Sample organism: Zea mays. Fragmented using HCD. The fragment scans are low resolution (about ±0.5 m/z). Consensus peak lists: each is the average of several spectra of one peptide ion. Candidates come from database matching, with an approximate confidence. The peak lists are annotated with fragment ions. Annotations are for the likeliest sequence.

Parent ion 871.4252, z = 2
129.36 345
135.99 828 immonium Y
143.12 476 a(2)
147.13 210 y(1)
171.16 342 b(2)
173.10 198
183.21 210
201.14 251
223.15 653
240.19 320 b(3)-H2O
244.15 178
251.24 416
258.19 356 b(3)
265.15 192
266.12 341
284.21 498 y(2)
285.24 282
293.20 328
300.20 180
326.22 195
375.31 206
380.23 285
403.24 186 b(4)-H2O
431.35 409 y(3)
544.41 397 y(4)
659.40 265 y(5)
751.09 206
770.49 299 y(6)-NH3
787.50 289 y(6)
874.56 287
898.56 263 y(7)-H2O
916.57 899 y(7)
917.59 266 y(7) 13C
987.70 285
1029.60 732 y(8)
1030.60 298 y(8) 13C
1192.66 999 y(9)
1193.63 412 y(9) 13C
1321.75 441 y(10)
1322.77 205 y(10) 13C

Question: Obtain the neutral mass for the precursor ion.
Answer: Multiplying (m/z − 1.00728) by 2 gives a neutral mass of 1740.836 Da.

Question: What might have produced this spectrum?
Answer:
- GLSYEYIEQDLFHK - 99%